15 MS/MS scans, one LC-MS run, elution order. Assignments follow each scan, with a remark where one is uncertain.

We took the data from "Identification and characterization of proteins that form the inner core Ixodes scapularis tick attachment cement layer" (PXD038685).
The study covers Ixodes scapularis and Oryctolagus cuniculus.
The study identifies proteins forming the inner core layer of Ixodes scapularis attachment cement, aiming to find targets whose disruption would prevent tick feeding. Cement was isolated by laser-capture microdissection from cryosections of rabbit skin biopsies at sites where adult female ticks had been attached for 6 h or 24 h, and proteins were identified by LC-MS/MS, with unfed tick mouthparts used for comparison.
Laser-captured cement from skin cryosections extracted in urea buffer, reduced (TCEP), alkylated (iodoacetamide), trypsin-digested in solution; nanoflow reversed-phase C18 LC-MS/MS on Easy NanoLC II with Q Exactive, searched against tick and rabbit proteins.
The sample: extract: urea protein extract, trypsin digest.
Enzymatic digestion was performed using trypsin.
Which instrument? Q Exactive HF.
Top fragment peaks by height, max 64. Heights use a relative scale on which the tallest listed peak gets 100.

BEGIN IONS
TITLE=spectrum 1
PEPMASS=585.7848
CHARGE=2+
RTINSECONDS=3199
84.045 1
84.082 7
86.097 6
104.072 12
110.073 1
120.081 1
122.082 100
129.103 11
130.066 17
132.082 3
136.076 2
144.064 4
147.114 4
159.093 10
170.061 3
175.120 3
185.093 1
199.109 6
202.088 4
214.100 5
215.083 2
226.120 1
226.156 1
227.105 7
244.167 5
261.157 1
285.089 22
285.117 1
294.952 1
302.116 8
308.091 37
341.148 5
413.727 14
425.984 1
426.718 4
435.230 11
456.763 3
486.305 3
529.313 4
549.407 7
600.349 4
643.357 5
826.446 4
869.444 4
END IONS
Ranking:
1. WDPENPK(carb)NK, probability 40%
Assignments: 84.045 = imm(E-18), 84.082 = imm(K-17), 129.103 = y1-18, 147.114 = y1, 159.093 = imm(W), 261.157 = y2, 302.116 = b2, 426.718 = y7-17^2, 435.230 = y7^2, 529.313 = y4, 643.357 = y5

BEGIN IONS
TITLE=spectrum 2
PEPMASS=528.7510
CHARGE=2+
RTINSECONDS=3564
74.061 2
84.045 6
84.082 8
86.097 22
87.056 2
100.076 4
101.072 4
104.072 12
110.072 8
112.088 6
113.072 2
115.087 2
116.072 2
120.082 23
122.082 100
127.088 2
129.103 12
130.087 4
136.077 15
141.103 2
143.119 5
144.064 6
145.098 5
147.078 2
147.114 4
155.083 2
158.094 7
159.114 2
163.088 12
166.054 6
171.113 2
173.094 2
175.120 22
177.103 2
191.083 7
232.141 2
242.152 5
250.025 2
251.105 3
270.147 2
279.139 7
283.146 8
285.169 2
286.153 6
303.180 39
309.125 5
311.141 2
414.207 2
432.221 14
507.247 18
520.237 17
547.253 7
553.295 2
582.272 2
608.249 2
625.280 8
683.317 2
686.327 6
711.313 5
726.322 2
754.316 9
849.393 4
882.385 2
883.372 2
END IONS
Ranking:
1. (carb)-FYRDEQR, probability 85%
PTMs: carbamylation on the N-terminus
Elemental formula: C45H65N15O15
Precursor error: +8.5 ppm
Share of listed intensity explained: 44%
Protein match: Secreted cysteine rich protein, putative (IscW_ISCW012260, B7QA08)
Assignments: 84.045 = imm(E-18), 101.072 = imm(Q), 112.088 = imm(R-17), 120.082 = imm(F), 136.077 = imm(Y), 158.094 = y1-17, 163.088 = a1, 175.120 = y1, 191.083 = b1, 285.169 = y2-18, 286.153 = y2-17, 303.180 = y2, 414.207 = y3-18, 432.221 = y3, 520.237 = prec-17^2, 547.253 = y4, 608.249 = b4-17, 625.280 = b4, 686.327 = y5-17, 726.322 = a5, 754.316 = b5, 849.393 = y6-17, 882.385 = b6

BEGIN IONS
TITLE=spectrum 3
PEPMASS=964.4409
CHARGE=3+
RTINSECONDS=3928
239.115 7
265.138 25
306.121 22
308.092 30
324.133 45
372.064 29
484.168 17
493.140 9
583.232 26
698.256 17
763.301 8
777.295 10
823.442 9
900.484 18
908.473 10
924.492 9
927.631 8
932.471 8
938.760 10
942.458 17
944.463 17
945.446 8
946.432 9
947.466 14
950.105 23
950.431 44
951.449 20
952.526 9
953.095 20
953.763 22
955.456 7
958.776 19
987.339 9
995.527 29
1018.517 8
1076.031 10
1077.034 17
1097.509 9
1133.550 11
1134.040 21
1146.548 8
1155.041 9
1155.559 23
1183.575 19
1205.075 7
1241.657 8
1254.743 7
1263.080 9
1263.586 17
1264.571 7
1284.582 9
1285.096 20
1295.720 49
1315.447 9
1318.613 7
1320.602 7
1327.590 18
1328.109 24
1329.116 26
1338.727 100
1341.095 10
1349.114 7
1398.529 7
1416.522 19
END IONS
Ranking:
1. GHEC(cam)VDC(cam)EAQETHPFVATSQVK(carb)YR, probability 85%
PTMs: carbamidomethylation on C4, carbamidomethylation on C7 and carbamylation on K22
Elemental formula: C121H183N37O42S2
Precursor error: +8.5 ppm
Share of listed intensity explained: 38%
Assignments: 306.121 = b3-18, 324.133 = b3, 484.168 = b4, 583.232 = b5, 698.256 = b6, 777.295 = b13^2, 823.442 = y6, 908.473 = y15-18^2, 924.492 = y7, 944.463 = y16-17^2, 958.776 = prec-17^3, 987.339 = b8, 995.527 = y8, 1097.509 = y18^2, 1155.041 = y19^2, 1241.657 = y10, 1284.582 = y21^2, 1315.447 = b11, 1338.727 = y11, 1349.114 = y22^2, 1398.529 = b12-18, 1416.522 = b12

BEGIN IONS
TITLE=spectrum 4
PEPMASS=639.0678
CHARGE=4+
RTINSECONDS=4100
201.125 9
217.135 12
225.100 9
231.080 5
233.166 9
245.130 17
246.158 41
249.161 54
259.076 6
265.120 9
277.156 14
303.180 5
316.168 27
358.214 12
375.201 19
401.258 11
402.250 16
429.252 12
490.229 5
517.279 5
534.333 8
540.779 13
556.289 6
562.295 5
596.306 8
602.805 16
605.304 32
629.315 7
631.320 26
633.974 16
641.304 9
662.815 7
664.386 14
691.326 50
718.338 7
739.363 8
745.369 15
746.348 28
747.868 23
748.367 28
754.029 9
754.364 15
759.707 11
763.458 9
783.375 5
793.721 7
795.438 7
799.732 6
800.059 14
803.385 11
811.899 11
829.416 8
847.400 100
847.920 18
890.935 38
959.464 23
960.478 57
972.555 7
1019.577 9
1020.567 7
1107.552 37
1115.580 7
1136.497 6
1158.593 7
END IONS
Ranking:
1. IYTSK(carb)HSAQIGDESFSIRDEAR, probability 75%
2. (carb)-IYTSKHSAQIGDESFSIRDEAR, probability 10%
Assignments, taking the likeliest candidate: 201.125 = int. SI, 225.100 = int. HS, 246.158 = y2, 249.161 = a2, 265.120 = int. YT, 277.156 = b2, 375.201 = y3, 490.229 = y4, 540.779 = y9^2, 605.304 = y10^2, 662.815 = y11^2, 691.326 = y12^2, 747.868 = y13^2, 748.367 = y13^2 iso1, 759.707 = y20^3, 793.721 = b21^3, 803.385 = y14-17^2, 811.899 = y14^2, 829.416 = y7-17, 890.935 = y16^2, 959.464 = y17^2

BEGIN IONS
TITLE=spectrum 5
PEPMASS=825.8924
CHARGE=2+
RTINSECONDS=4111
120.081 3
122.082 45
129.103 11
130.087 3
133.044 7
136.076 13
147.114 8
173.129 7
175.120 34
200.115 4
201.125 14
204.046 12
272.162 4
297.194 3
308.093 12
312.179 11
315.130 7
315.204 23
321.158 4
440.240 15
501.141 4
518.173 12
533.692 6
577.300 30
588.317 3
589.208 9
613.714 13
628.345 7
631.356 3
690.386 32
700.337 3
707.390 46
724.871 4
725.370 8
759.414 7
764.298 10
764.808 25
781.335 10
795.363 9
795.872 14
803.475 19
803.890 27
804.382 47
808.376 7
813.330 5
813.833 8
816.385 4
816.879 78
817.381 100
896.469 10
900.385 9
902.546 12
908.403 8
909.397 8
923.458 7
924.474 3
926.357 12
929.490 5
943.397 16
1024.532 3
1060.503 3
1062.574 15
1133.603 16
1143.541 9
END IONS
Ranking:
1. (carb)-C(cam)ANEAC(cam)VILHQHR, probability 90%
PTMs: carbamylation on the N-terminus, carbamidomethylation on C1 and carbamidomethylation on C6
Elemental formula: C66H107N25O21S2
Precursor error: +11.4 ppm
Share of listed intensity explained: 46%
Protein match: Secreted protein, putative (IscW_ISCW024710, B7Q5W0)
Assignments: 133.044 = imm(C(cam)), 175.120 = y1, 204.046 = b1, 312.179 = y2, 315.130 = int. ANE, 440.240 = y3, 501.141 = b4-17, 518.173 = b4, 577.300 = y4, 589.208 = b5, 690.386 = y5, 803.475 = y6, 816.879 = prec-18^2, 817.381 = prec-17^2, 902.546 = y7, 943.397 = b8-18, 1062.574 = y8, 1133.603 = y9

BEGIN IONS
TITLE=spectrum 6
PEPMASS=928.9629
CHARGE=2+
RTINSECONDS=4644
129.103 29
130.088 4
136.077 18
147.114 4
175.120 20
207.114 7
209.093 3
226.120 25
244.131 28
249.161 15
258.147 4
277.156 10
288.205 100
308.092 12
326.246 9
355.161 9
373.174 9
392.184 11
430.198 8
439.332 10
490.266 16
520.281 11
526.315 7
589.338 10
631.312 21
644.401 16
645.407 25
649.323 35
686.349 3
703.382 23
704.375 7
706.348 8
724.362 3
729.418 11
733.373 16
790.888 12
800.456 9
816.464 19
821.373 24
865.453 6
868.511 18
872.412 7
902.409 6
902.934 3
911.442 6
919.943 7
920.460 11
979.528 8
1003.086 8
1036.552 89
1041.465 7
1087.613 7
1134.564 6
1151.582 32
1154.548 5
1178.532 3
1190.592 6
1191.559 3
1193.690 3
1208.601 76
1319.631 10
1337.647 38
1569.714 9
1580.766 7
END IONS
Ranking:
1. LYDKEGN(deam)GYINVSDLR, probability 99%
PTMs: deamidation on N7
Elemental formula: C81H125N21O29
Precursor error: +8.6 ppm
Share of listed intensity explained: 74%
Assignments: 136.077 = imm(Y), 175.120 = y1, 244.131 = int. DK, 249.161 = a2, 258.147 = int. KE, 277.156 = b2, 288.205 = y2, 373.174 = int. DKE, 392.184 = b3, 430.198 = int. DKEG, 490.266 = y4, 520.281 = b4, 589.338 = y5, 631.312 = b5-18, 649.323 = b5, 686.349 = y6-17, 703.382 = y6, 706.348 = b6, 724.362 = y13-18^2, 733.373 = y13^2, 790.888 = y14^2, 816.464 = y7, 821.373 = b7, 872.412 = y15^2, 920.460 = prec-17^2, 979.528 = y8, 1036.552 = y9, 1041.465 = b9, 1134.564 = y10-17, 1151.582 = y10, 1154.548 = b10, 1190.592 = y11-18, 1208.601 = y11, 1319.631 = y12-18, 1337.647 = y12, 1569.714 = b14, 1580.766 = y14

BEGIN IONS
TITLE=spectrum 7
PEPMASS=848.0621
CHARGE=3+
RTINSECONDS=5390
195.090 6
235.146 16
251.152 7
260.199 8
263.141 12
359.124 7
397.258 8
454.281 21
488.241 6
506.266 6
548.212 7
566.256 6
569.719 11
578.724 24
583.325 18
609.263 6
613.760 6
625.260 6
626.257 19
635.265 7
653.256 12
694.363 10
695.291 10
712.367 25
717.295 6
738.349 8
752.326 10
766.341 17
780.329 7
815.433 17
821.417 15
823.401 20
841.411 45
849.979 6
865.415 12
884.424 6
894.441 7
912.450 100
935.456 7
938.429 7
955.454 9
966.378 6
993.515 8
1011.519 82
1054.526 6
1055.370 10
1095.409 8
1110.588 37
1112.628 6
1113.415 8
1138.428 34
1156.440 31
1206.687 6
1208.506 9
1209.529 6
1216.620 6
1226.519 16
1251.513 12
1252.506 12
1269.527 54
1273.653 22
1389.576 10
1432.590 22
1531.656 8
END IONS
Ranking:
1. (carb)-EEGLHGNC(cam)DTLYVVAEEEGHLK, probability 85%
PTMs: carbamylation on the N-terminus and carbamidomethylation on C8
Elemental formula: C107H164N30O40S
Precursor error: +8.0 ppm
Share of listed intensity explained: 74%
Assignments: 195.090 = int. HG, 235.146 = int. YV-28, 251.152 = int. LH, 260.199 = y2, 263.141 = int. YV, 359.124 = b3, 397.258 = y3, 454.281 = y4, 506.266 = y9^2, 569.719 = b10-18^2, 578.724 = b10^2, 583.325 = y5, 609.263 = b5, 626.257 = b11-18^2, 635.265 = b11^2, 694.363 = y6-18, 712.367 = y6, 766.341 = b13^2, 780.329 = b7, 823.401 = y7-18, 841.411 = y7, 894.441 = y8-18, 912.450 = y8, 993.515 = y9-18, 1011.519 = y9, 1110.588 = y10, 1138.428 = b10-18, 1156.440 = b10, 1251.513 = b11-18, 1252.506 = b11-17, 1269.527 = b11, 1273.653 = y11, 1432.590 = b12, 1531.656 = b13

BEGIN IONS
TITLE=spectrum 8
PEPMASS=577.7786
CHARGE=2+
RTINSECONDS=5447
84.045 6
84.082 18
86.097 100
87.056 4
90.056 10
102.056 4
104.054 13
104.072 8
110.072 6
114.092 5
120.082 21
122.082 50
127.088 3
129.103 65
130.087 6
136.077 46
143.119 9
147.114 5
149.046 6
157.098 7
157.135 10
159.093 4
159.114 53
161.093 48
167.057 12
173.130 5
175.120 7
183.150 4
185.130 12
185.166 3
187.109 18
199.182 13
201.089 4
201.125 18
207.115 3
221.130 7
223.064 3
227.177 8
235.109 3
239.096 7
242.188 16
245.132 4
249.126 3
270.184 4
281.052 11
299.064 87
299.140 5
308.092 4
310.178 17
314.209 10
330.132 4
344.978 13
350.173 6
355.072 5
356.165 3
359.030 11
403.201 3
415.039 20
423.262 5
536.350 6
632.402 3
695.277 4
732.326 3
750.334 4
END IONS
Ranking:
1. SVYAAEEMLAA, probability 45%
Assignments: 84.045 = imm(E-18), 86.097 = imm(L/I), 90.056 = y1, 102.056 = imm(E), 104.054 = imm(M), 136.077 = imm(Y), 159.114 = a2, 161.093 = y2, 187.109 = b2, 330.132 = int. AEE, 350.173 = b3, 403.201 = b4-18, 732.326 = b7-18, 750.334 = b7

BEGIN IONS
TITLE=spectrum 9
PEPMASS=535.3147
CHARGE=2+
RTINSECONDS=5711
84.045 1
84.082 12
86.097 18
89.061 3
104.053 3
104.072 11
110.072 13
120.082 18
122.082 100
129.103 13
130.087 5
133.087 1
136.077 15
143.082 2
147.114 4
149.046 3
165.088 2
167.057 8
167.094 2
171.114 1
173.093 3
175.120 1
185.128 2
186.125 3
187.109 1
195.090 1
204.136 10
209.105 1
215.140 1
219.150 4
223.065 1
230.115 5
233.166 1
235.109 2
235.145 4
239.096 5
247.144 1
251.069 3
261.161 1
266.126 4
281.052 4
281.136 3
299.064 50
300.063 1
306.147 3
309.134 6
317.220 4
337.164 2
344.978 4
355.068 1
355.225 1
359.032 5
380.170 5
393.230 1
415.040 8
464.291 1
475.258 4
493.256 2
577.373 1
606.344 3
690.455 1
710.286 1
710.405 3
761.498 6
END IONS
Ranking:
1. (carb)-AGHAILFLGK, probability 70%
Assignments: 84.082 = imm(K-17), 86.097 = imm(L/I), 110.072 = imm(H), 120.082 = imm(F), 129.103 = y1-18, 130.087 = y1-17, 147.114 = y1, 186.125 = y2-18, 187.109 = y2-17, 204.136 = y2, 266.126 = int. GHA, 281.136 = a3, 309.134 = b3, 317.220 = y3, 380.170 = b4, 464.291 = y4, 493.256 = b5, 577.373 = y5, 606.344 = b6, 690.455 = y6, 761.498 = y7

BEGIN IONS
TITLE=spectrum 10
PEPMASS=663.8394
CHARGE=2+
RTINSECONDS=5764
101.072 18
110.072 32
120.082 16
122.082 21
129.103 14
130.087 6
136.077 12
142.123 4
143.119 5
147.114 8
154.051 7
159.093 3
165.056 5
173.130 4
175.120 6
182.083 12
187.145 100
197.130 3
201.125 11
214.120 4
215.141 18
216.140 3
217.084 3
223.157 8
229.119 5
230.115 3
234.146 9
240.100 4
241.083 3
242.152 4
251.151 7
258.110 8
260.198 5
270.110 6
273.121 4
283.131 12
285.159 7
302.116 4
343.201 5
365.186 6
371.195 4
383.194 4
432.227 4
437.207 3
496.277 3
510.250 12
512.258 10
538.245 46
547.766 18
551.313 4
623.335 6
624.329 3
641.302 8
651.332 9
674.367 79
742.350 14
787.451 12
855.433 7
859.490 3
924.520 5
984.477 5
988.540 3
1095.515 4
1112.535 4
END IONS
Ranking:
1. TIQELTEFMSK, probability 99%
PTMs: none
Elemental formula: C58H95N13O20S
Precursor error: +7.9 ppm
Share of listed intensity explained: 40%
Protein match: Putative vitellogenin-1 (A0A4D5RGV6)
Assignments: 101.072 = imm(Q), 120.082 = imm(F), 129.103 = y1-18, 130.087 = y1-17, 147.114 = y1, 187.145 = a2, 197.130 = b2-18, 215.141 = b2, 234.146 = y2, 343.201 = b3, 365.186 = y3, 371.195 = int. IQE, 512.258 = y4, 547.766 = y9-18^2, 641.302 = y5, 742.350 = y6, 855.433 = y7, 984.477 = y8, 1095.515 = y9-17, 1112.535 = y9

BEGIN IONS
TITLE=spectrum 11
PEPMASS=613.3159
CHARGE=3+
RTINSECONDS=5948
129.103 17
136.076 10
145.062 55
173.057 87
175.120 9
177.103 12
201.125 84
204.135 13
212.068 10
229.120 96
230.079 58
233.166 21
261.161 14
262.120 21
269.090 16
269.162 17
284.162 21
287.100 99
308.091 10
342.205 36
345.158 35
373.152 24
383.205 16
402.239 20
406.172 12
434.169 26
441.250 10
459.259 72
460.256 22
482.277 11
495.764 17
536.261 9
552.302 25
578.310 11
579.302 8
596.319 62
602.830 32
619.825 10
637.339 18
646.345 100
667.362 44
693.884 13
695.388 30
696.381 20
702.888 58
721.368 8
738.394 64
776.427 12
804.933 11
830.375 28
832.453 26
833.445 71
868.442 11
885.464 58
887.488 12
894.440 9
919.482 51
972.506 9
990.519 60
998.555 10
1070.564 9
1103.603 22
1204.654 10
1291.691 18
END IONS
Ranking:
1. (carb)-EGGFLSTLASHVHGPTGK, probability 90%
PTMs: carbamylation on the N-terminus
Elemental formula: C80H124N24O26
Precursor error: +7.6 ppm
Share of listed intensity explained: 68%
Assignments: 129.103 = y1-18, 145.062 = a1, 173.057 = b1, 201.125 = int. LS, 204.135 = y2, 212.068 = b2-18, 230.079 = b2, 233.166 = int. FL-28, 261.161 = int. FL, 262.120 = int. GGF, 269.090 = b3-18, 287.100 = b3, 402.239 = y4, 406.172 = a4, 434.169 = b4, 441.250 = y5-18, 459.259 = y5, 495.764 = y10^2, 552.302 = y11^2, 578.310 = y6-18, 596.319 = y6, 602.830 = y12^2, 637.339 = y13-18^2, 646.345 = y13^2, 693.884 = y14-18^2, 695.388 = y7, 702.888 = y14^2, 776.427 = y15^2, 804.933 = y16^2, 832.453 = y8, 833.445 = y17^2, 919.482 = y9, 972.506 = y10-18, 990.519 = y10, 1103.603 = y11, 1204.654 = y12, 1291.691 = y13

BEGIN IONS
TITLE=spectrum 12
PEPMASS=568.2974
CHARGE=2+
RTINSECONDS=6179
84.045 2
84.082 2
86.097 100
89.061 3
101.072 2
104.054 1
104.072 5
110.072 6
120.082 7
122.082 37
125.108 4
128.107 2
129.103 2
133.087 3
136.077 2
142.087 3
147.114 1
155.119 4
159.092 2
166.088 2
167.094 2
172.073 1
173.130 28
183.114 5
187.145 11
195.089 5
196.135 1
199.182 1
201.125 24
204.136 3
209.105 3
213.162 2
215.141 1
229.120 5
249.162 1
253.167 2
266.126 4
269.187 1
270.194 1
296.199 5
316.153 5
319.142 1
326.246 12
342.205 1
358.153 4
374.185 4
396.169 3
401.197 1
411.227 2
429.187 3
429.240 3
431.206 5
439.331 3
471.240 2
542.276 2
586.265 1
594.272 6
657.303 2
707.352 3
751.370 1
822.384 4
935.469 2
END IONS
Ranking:
1. LSLDLYGHAF, probability 99%
PTMs: none
Elemental formula: C54H78N12O15
Precursor error: +8.2 ppm
Share of listed intensity explained: 65%
Assignments: 86.097 = imm(L/I), 110.072 = imm(H), 120.082 = imm(F), 136.077 = imm(Y), 166.088 = y1, 167.094 = int. GH-28, 173.130 = a2, 183.114 = b2-18, 195.089 = int. GH, 201.125 = b2, 209.105 = int. HA, 229.120 = int. LD, 266.126 = int. GHA, 296.199 = b3-18, 316.153 = int. SLD, 342.205 = int. LDL, 358.153 = int. YGH, 374.185 = y3, 411.227 = b4-18, 429.240 = b4, 431.206 = y4, 471.240 = int. LYGH, 594.272 = y5, 707.352 = y6, 822.384 = y7, 935.469 = y8

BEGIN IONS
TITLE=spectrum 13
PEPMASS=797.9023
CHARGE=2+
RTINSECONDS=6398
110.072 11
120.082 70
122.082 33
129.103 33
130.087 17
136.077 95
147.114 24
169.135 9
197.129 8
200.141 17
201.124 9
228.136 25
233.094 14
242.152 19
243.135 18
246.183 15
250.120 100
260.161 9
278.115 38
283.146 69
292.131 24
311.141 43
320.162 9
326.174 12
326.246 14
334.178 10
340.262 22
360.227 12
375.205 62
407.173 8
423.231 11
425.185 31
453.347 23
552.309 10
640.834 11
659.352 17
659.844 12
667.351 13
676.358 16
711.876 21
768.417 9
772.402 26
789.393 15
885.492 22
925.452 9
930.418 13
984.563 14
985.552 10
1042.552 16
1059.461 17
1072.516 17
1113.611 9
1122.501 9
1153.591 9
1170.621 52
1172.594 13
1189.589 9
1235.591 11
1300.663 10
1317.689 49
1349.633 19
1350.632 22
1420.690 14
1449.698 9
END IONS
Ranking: not identified

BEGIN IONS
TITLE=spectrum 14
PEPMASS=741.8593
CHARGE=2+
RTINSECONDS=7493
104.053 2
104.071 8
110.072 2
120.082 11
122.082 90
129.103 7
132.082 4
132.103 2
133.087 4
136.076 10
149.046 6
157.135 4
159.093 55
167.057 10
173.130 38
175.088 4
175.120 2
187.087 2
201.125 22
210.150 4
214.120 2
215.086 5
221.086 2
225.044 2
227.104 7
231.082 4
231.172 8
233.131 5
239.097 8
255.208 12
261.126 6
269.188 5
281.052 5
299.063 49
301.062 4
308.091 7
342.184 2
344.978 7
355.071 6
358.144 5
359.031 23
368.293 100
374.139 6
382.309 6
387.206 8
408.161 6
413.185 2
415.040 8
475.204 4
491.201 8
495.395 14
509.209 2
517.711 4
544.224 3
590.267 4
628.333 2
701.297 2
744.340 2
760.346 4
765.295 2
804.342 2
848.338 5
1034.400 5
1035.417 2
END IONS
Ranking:
1. TVWPEMPYM(ox)TVL, probability 35%
2. TVWPEM(ox)PYMTVL, probability 10%
Assignments, taking the likeliest candidate: 104.053 = imm(M), 132.103 = y1, 136.076 = imm(Y), 159.093 = imm(W), 173.130 = a2, 201.125 = b2, 231.172 = y2, 358.144 = int. PEM, 387.206 = b3, 408.161 = int. PYM(ox), 413.185 = int. WPE, 509.209 = int. PYM(ox)T, 544.224 = int. WPEM, 744.340 = b6, 765.295 = int. PEMPYM(ox)

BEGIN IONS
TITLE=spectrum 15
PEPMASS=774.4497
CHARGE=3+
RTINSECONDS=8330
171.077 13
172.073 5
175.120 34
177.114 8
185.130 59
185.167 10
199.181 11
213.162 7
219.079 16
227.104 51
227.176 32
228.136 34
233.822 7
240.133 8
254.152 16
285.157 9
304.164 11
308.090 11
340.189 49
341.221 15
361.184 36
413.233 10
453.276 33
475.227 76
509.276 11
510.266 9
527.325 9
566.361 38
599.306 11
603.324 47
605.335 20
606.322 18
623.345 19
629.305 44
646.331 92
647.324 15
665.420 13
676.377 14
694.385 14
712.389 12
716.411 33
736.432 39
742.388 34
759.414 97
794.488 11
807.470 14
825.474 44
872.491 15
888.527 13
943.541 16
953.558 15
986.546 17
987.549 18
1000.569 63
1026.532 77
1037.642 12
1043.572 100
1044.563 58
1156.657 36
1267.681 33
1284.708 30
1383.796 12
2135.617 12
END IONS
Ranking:
1. IASTPEILLVQLGNLLK(carb)NGER, probability 90%
PTMs: carbamylation on K17
Elemental formula: C102H177N29O32
Precursor error: +6.8 ppm
Share of listed intensity explained: 74%
Protein match: Putative trypsin-like serine protease (A0A4D5RKP9)
Assignments: 172.073 = int. GN, 175.120 = y1, 185.130 = b2, 185.167 = int. LV-28, 199.181 = int. IL-28, 213.162 = int. LV, 227.104 = int. PE, 227.176 = int. IL, 228.136 = int. VQ, 254.152 = b3-18, 285.157 = int. LGN, 304.164 = y2, 340.189 = int. PEI, 341.221 = int. LVQ, 361.184 = y3, 453.276 = int. PEIL, 475.227 = y4, 566.361 = int. PEILL, 599.306 = b6, 629.305 = y5-17, 646.331 = y5, 694.385 = b7-18, 712.389 = b7, 742.388 = y6-17, 759.414 = y6, 807.470 = b8-18, 825.474 = b8, 872.491 = y7, 986.546 = y8, 987.549 = y8 iso1, 1000.569 = b19-18^2, 1026.532 = y9-17, 1037.642 = b10, 1043.572 = y9, 1156.657 = y10, 1267.681 = y11-17, 1284.708 = y11, 1383.796 = y12